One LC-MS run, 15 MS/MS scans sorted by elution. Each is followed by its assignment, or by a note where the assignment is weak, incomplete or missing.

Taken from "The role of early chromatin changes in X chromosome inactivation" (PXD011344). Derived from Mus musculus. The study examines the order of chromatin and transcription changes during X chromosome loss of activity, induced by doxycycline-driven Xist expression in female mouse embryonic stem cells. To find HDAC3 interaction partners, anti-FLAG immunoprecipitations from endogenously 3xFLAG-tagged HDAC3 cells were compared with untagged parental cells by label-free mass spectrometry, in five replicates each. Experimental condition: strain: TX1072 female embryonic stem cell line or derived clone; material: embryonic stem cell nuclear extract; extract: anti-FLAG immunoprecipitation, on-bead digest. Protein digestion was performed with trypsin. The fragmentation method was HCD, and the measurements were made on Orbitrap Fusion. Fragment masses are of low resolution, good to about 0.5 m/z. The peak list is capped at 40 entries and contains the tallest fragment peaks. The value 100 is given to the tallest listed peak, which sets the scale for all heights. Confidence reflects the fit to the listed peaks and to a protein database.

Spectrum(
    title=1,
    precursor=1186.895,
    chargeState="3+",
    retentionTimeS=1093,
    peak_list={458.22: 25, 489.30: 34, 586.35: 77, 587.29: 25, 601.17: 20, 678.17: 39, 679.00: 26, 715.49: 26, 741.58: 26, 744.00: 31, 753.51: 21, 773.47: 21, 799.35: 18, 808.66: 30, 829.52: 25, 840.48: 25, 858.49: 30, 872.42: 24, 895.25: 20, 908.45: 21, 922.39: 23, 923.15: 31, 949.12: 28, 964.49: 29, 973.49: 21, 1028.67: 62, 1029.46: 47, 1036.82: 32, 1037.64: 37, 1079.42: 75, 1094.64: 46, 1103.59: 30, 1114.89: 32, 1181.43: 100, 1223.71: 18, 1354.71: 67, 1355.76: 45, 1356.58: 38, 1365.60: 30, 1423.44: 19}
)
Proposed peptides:
* SEGTTPEKNAASQQDAVTEGAMPAATGKDQPPSTGK picked at isotope +1 [leaning, 80%]
Precursor neutral mass: 3557.663 Da (M+1 peak)
Peak annotations: 458.22: b(5)-H2O | 489.30: y(5) | 586.35: y(6) | 587.29: y(6) isotope | 678.17: y(14)^2 | 715.49: b(14)^2 | 808.66: b(16)^2 | 829.52: y(8) | 872.42: y(18)^2 or y(27)^3 | 908.45: b(18)^2 | 922.39: y(19)^2 | 949.12: b(29)^3 | 1036.82: b(21)^2 | 1114.89: y(34)^3 | 1354.71: y(14) | 1355.76: y(14) isotope | 1365.60: b(28)^2

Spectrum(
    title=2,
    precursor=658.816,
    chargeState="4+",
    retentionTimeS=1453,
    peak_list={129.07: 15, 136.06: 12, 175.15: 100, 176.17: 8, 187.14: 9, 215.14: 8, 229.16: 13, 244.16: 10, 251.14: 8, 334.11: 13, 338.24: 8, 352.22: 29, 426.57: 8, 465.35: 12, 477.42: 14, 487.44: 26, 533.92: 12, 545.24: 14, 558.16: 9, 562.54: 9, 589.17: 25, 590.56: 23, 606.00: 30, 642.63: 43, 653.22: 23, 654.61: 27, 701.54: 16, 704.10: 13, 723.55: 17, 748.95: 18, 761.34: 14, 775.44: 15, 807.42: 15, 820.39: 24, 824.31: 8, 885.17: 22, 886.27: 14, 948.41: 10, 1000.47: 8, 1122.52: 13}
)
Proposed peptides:
* LTHLSSGKEIGNVGYQSEGHLDC(+31.99)R [leaning, 80%]
Precursor neutral mass: 2631.235 Da
Peak annotations: 136.06: imm Y | 175.15: y(1) | 187.14: a(2) | 215.14: b(2) | 334.11: b(3)-H2O | 338.24: y(5)^2 | 352.22: b(3) | 465.35: b(4) | 477.42: b(9)^2 | 533.92: b(10)^2 | 562.54: b(11)^2 or b(16)^3 | 654.61: p-H2O^4 | 723.55: y(20)^3 | 761.34: y(21)^3 | 807.42: b(8)-NH3 | 820.39: b(23)^3 | 824.31: b(8) | 948.41: y(8)

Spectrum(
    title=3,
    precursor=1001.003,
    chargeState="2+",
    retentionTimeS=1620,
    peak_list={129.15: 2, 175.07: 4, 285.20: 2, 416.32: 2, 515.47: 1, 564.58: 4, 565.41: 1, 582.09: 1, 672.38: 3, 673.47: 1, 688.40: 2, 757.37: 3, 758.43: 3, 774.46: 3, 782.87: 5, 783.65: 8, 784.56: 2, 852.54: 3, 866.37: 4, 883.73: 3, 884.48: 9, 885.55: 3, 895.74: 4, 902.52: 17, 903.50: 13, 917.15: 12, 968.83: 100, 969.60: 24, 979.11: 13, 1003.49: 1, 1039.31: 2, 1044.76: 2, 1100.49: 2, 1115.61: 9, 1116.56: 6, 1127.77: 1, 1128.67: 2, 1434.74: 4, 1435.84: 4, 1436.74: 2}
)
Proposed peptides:
* QRENTENQQNDNLLKR picked at isotope +1 [leaning, 75%]
Precursor neutral mass: 1999.991 Da (M+1 peak)
Peak annotations: 175.07: y(1) | 416.32: y(3) | 1100.49: a(9)

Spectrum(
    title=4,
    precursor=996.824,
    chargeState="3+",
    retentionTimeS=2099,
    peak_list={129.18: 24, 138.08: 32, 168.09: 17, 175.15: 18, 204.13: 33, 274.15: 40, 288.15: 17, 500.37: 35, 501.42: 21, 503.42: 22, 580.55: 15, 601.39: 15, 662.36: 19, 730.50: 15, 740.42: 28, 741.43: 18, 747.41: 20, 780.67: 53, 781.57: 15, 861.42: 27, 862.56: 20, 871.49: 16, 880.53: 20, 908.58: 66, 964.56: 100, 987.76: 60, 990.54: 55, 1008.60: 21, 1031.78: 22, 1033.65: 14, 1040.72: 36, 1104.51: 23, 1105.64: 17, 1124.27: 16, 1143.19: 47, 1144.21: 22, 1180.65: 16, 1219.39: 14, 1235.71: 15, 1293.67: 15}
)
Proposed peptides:
* SLGRAPGTPAPVQEEN(+0.98)DSTAFMETPKQK picked at isotope +1 [tentative, 50%]
* SLGRAPGTPAPVQEENDSTAFMETPKQK picked at isotope +2 [doubtful, 30%]
* SLGRAPGTPAPVQ(+0.98)EENDSTAFMETPKQK picked at isotope +1 [doubtful, 10%]
The extra dalton could be deamidation or an isotope peak.
Species: Mus musculus
Precursor neutral mass: 2987.450 Da (M+1 peak)
Peak annotations, assuming the first: 138.08: y(2)^2 | 500.37: y(4) | 503.42: b(11)^2 | 601.39: y(5) | 730.50: y(6) | 740.42: b(8) | 861.42: y(7) | 880.53: a(10) | 908.58: b(10) | 1008.60: y(8) | 1040.72: y(18)^2 | 1104.51: b(12) | 1105.64: b(12) isotope | 1180.65: y(10) | 1235.71: b(24)-H2O^2

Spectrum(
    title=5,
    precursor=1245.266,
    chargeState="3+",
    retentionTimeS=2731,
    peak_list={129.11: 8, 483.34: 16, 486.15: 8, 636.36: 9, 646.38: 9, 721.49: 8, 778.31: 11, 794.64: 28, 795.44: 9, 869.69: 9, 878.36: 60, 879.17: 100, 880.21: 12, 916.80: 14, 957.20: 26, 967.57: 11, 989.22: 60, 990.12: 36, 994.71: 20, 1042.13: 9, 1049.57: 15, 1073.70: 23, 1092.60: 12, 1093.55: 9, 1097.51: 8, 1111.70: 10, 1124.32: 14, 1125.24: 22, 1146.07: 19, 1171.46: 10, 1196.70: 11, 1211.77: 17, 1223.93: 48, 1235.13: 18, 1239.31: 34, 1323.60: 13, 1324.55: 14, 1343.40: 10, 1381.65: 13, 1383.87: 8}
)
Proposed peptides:
* VTFHNKGQHPLSIQPM(+15.99)GVSFTAEN(+0.98)EGTYYGPPGR [tentative, 45%]
* VTFHNKGQHPLSIQPM(+15.99)GVSFTAENEGTYYGPPGR picked at isotope +1 [doubtful, 25%]
The extra dalton could be deamidation or an isotope peak.
Precursor neutral mass: 3732.776 Da
Peak annotations, assuming the first: 483.34: y(5) | 646.38: y(6) | 721.49: b(13)-H2O^2 | 794.64: b(14)^2 | 916.80: b(16)^2 | 967.57: y(9) | 994.71: b(18)^2 | 1049.57: b(9) | 1111.70: b(20)^2 | 1211.77: y(11) | 1239.31: p-H2O^3 | 1323.60: y(12)-NH3 | 1343.40: y(25)^2

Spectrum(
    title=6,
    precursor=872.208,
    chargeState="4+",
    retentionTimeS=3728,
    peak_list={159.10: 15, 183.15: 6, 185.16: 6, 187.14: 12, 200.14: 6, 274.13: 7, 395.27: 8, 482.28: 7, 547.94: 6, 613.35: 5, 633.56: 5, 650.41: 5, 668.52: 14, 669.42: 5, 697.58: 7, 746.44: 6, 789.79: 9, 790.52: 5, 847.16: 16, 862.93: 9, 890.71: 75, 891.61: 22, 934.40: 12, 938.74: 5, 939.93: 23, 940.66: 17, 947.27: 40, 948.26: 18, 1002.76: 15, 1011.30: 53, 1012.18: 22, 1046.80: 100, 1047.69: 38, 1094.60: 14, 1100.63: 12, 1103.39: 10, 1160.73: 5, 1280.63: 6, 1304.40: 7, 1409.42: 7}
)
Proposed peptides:
* SVSPSPLPLSSNNIAQISNGQQLMSQPQLHRR picked at isotope +1 [leaning, 75%]
* SVSPSPLPLSSNNIAQISN(+0.98)GQQLMSQPQLHRR [doubtful, 5%]
Species: Mus musculus
Precursor neutral mass: 3484.803 Da (M+1 peak)
Peak annotations, assuming the first: 159.10: a(2) | 187.14: b(2) | 274.13: b(3) | 633.56: y(10)^2 | 650.41: b(7)-H2O | 668.52: b(7) | 669.42: b(7) isotope | 789.79: y(13)^2 | 847.16: y(14)^2 | 890.71: y(15)^2 | 934.40: y(7) | 939.93: y(25)^3 | 947.27: y(16)^2 | 1011.30: y(17)^2 | 1046.80: y(18)^2 or b(21)^2 | 1100.63: y(30)^3 | 1103.39: y(19)^2 | 1280.63: b(13) | 1304.40: y(23)^2 | 1409.42: y(25)^2

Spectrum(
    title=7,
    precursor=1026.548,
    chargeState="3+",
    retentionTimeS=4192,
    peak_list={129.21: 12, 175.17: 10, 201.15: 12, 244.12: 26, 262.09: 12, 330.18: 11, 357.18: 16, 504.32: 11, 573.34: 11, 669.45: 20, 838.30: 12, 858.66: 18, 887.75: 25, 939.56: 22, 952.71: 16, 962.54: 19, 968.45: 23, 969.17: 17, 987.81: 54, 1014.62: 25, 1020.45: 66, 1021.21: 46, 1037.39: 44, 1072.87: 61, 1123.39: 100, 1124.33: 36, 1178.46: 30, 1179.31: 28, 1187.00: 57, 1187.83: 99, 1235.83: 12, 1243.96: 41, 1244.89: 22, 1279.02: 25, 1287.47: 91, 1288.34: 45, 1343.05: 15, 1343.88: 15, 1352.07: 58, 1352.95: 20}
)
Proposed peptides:
* SSSLESLQTAVAEVTLNGNIPFHRPR(+0.98)PR [tentative, 40%]
* SSSLESLQTAVAEVTLNGNIPFHR(+0.98)PRPR [tentative, 40%]
Localization is not certain.
Species: Mus musculus
Precursor neutral mass: 3076.622 Da
Peak annotations, assuming the first: 175.17: y(1) or b(2) | 244.12: b(3)-H2O | 262.09: b(3) | 357.18: b(4)-H2O | 504.32: b(5) | 573.34: b(6)-H2O | 838.30: y(14)^2 | 887.75: y(15)^2 | 939.56: y(25)^3 | 952.71: y(16)^2 | 987.81: y(17)^2 | 1020.45: p-H2O^3 | 1037.39: y(18)^2 | 1072.87: y(19)^2 | 1123.39: y(20)^2 | 1187.83: y(21)^2 | 1243.96: y(22)^2 | 1287.47: y(23)^2 | 1352.07: y(24)^2

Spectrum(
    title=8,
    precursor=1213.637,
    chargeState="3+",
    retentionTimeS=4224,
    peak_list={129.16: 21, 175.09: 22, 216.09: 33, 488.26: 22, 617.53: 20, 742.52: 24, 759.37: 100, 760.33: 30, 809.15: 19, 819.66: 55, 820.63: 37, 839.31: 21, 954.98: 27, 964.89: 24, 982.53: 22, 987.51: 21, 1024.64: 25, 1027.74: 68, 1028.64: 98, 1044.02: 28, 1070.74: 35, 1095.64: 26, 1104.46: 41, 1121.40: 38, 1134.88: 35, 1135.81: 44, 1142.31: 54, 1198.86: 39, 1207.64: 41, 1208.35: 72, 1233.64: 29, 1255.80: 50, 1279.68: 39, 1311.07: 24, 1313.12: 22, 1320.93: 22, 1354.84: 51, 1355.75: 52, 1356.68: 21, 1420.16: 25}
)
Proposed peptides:
* SQITQLESLKQLHGFTITEQPFPLQREPESR picked at isotope +1 [leaning, 80%]
Precursor neutral mass: 3637.889 Da (M+1 peak)
Peak annotations: 175.09: y(1) | 216.09: b(2) | 488.26: y(4) | 617.53: y(5) | 742.52: y(12)^2 | 964.89: y(16)^2 | 982.53: b(9)-H2O | 1027.74: y(26)^3 | 1134.88: y(19)^2 | 1142.31: b(20)^2 | 1207.64: p-H2O^3 | 1255.80: y(21)^2 | 1311.07: y(22)-H2O^2 or y(22)-NH3^2 | 1313.12: b(23)^2 | 1355.75: y(11) | 1356.68: y(11) isotope | 1420.16: y(24)^2

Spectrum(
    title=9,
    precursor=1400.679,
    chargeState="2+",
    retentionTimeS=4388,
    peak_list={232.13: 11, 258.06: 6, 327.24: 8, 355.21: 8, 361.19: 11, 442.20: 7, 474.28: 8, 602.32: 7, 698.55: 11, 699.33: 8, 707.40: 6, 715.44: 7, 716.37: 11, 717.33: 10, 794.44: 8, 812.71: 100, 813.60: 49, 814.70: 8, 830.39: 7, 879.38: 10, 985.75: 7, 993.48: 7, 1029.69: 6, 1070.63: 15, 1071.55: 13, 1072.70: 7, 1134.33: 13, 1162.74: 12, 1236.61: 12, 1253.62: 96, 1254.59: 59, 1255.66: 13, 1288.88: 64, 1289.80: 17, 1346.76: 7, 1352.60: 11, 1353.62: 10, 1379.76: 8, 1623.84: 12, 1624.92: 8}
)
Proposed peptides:
* TSSISGPLSPAYTGQ(+0.98)VPYNYNQLEGR [tentative, 55%]
* TSSISGPLSPAYTGQVPYNYNQLEGR picked at isotope +1 [doubtful, 20%]
* TSSISGPLSPAYTGQVPYN(+0.98)YNQLEGR [doubtful, 10%]
Species: Mus musculus
Precursor neutral mass: 2799.343 Da
Peak annotations, assuming the first: 232.13: y(2) | 258.06: b(3)-H2O | 361.19: y(3) | 474.28: y(4) | 715.44: a(8) | 716.37: y(6) | 830.39: b(9) | 879.38: y(7) | 993.48: y(8) | 1029.69: y(18)^2 | 1236.61: y(10)-NH3 | 1253.62: y(10) | 1254.59: y(10) isotope | 1352.60: y(11) | 1353.62: y(11) isotope

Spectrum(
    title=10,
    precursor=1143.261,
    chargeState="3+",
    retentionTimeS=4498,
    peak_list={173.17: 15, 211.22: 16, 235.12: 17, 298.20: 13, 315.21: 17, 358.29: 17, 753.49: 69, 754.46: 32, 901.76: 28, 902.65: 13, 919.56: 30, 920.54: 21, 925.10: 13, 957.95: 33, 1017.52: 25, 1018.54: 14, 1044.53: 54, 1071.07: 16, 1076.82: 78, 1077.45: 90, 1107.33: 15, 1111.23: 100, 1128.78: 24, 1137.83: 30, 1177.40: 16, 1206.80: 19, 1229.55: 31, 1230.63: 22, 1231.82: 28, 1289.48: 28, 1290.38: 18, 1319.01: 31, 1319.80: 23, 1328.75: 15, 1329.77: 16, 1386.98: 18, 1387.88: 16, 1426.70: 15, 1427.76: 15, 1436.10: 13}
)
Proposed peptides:
* TVPLFPHPSVPSLSPTESKPALQPS(+79.97)PPTSPVR [leaning, 80%]
* TVPLFPHPSVPSLSPTESKPALQPSPPTS(+79.97)PVR [doubtful, 5%]
Localization is not certain.
Species: Mus musculus
Precursor neutral mass: 3426.761 Da
Peak annotations, assuming the first: 173.17: a(2) | 298.20: b(3) | 753.49: y(7) | 754.46: y(7) isotope | 919.56: y(9)-H3PO4 | 957.95: y(27)^3 | 1017.52: y(9) | 1018.54: y(9) isotope | 1044.53: y(29)^3 | 1076.82: y(30)^3 or b(21)-H2O^2 | 1128.78: y(21)^2 | 1177.40: y(22)^2 | 1231.82: y(12)-H3PO4 or a(12) | 1289.48: b(25)-H3PO4^2 | 1319.01: y(25)^2 | 1328.75: y(13)-H3PO4 | 1329.77: y(12) | 1386.98: b(26)^2 or y(27)-H3PO4^2 | 1426.70: y(13) | 1436.10: y(27)^2

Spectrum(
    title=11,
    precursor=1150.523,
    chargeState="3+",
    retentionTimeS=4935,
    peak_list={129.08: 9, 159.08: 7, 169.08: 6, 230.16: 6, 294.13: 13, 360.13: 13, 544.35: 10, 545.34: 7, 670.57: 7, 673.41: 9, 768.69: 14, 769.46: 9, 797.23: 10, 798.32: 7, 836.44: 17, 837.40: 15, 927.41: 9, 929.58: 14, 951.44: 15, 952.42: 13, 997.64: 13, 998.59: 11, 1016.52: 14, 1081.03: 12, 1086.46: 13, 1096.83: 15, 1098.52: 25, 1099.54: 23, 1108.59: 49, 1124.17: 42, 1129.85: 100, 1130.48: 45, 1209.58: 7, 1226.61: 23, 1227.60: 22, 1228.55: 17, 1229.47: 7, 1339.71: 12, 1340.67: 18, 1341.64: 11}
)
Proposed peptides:
* AGPEADKEQAWDDEENAGPVLQFDYEALANR picked at isotope +1 [leaning, 65%]
* AGPEADKEQ(+0.98)AWDDEENAGPVLQFDYEALANR [doubtful, 15%]
The extra dalton could be deamidation or an isotope peak.
Precursor neutral mass: 3448.547 Da (M+1 peak)
Peak annotations, assuming the first: 129.08: b(2) | 159.08: imm W | 360.13: y(3) | 544.35: y(5) | 670.57: y(11)^2 | 673.41: y(6) | 768.69: y(13)^2 | 797.23: y(14)^2 | 836.44: y(7) | 951.44: y(8) | 1098.52: y(9) | 1209.58: y(10)-NH3 | 1226.61: y(10) | 1227.60: y(10) isotope | 1339.71: y(11)

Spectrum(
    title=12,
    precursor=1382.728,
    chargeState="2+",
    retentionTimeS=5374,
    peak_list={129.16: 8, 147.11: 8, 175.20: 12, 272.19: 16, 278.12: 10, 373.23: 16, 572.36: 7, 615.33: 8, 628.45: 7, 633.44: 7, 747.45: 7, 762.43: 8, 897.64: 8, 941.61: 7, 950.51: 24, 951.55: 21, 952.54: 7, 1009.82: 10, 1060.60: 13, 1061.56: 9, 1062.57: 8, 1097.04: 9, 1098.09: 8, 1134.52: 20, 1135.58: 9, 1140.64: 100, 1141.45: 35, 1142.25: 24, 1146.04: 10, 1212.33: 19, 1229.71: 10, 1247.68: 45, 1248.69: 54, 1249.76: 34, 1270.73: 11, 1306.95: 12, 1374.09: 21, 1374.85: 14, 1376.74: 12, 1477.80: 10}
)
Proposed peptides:
* LLDFGSLSNLQVTQ(+0.98)PTVGMNFKTPR [leaning, 75%]
* LLDFGSLSNLQVTQPTVGMNFKTPR picked at isotope +1 [doubtful, 10%]
Species: Mus musculus
Precursor neutral mass: 2763.441 Da
Peak annotations, assuming the first: 175.20: y(1) | 272.19: y(2) | 373.23: y(3) | 615.33: b(6)-H2O | 633.44: b(6) | 762.43: y(6) | 950.51: y(8) | 1060.60: b(10) | 1061.56: b(10) isotope | 1212.33: y(22)^2 | 1229.71: y(11)-H2O | 1247.68: y(11) | 1270.73: b(12)-NH3 | 1376.74: y(12) | 1477.80: y(13)

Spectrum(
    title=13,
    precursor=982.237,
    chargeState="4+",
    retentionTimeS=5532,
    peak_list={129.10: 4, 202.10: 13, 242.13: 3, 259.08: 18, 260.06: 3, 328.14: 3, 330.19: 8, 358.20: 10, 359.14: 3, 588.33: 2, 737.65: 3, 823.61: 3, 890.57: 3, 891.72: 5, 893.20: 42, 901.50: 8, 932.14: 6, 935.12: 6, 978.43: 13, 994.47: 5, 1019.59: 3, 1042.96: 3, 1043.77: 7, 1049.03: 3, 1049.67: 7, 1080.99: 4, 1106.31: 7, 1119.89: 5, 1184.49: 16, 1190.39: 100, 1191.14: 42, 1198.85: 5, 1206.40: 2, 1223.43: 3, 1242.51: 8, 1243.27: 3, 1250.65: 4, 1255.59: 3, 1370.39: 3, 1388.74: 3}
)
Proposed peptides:
* NSGVPDDIFKLDDLSVLDLSHN(+0.98)QLTECPRELENAK [doubtful, 25%]
* NSGVPDDIFKLDDLSVLDLSHNQLTECPRELEN(+0.98)AK [doubtful, 20%]
* NSGVPDDIFKLDDLSVLDLSHNQ(+0.98)LTECPRELENAK [doubtful, 20%]
* NSGVPDDIFKLDDLSVLDLSHNQLTECPRELENAK picked at isotope +1 [doubtful, 10%]
Precursor neutral mass: 3924.919 Da
Peak annotations, assuming the first: 129.10: y(1)-H2O | 202.10: b(2) | 242.13: b(3)-NH3 | 259.08: b(3) | 330.19: a(4) | 358.20: b(4) | 359.14: b(4) isotope | 823.61: y(14)^2 | 1043.77: y(27)^3 | 1049.67: y(18)^2 | 1106.31: y(19)^2 | 1119.89: y(29)^3 | 1184.49: y(31)-H2O^3 | 1190.39: y(31)^3 or y(21)-H2O^2 | 1223.43: y(32)^3 | 1242.51: y(33)^3 | 1255.59: y(22)^2 | 1388.74: a(13)

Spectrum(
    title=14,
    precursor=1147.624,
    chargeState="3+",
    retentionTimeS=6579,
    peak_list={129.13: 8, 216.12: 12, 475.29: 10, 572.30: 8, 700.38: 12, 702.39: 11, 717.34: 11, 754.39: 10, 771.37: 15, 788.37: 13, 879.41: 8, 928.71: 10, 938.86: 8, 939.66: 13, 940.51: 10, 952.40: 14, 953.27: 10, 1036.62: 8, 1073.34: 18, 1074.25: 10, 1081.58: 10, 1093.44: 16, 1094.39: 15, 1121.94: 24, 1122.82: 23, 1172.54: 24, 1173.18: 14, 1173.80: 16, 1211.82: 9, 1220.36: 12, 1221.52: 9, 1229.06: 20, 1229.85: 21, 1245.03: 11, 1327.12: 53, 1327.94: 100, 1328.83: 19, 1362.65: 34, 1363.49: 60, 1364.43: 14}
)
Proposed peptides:
* SQSNSNVAPVITGPGQPLN(+0.98)HSELAILLNLLQSK [tentative, 40%]
* SQSNSNVAPVITGPGQPLNHSELAILLNLLQSK picked at isotope +1 [doubtful, 20%]
* SQSNSNVAPVITGPGQ(+0.98)PLNHSELAILLNLLQSK [doubtful, 15%]
Precursor neutral mass: 3439.850 Da
Peak annotations, assuming the first: 129.13: y(1)-H2O | 216.12: b(2) | 475.29: y(4) | 700.38: b(7)-NH3 | 702.39: y(6) | 717.34: b(7) | 771.37: b(8)-NH3 | 788.37: b(8) | 879.41: y(25)-H2O^3 | 928.71: y(8) | 952.40: y(17)^2 | 1093.44: y(20)^2 | 1121.94: y(21)^2 | 1172.54: y(22)^2 | 1220.36: y(23)-H2O^2 | 1229.06: y(23)^2 | 1327.12: y(25)^2 | 1362.65: y(26)^2

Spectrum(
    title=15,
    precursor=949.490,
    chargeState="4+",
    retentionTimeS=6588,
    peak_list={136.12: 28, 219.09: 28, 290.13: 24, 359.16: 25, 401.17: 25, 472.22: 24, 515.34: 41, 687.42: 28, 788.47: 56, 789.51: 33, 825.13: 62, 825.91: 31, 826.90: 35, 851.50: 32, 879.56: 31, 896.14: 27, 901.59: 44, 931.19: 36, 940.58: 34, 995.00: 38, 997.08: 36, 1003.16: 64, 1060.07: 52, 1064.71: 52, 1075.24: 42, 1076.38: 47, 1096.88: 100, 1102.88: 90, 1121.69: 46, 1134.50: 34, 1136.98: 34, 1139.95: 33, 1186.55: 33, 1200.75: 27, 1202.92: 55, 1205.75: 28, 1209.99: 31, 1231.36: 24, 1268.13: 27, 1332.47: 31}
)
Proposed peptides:
* FAASIQGLSEQEEYLCVQIKELEANVLTTAPDRK picked at isotope +1 [tentative, 45%]
* FAASIQGLSEQEEYLCVQIKELEAN(+0.98)VLTTAPDRK [doubtful, 30%]
* FAASIQGLSEQEEYLCVQ(+0.98)IKELEANVLTTAPDRK [doubtful, 5%]
Species: Mus musculus
Precursor neutral mass: 3793.931 Da (M+1 peak)
Peak annotations, assuming the first: 136.12: imm Y | 219.09: b(2) | 290.13: b(3) | 359.16: b(4)-H2O | 401.17: y(3)-NH3 | 472.22: b(5)-H2O | 515.34: y(4) | 687.42: y(6) | 788.47: y(7) or b(8) | 901.59: y(8) | 931.19: y(24)^3 | 1003.16: y(26)^3 | 1064.71: y(19)^2 | 1202.92: y(21)^2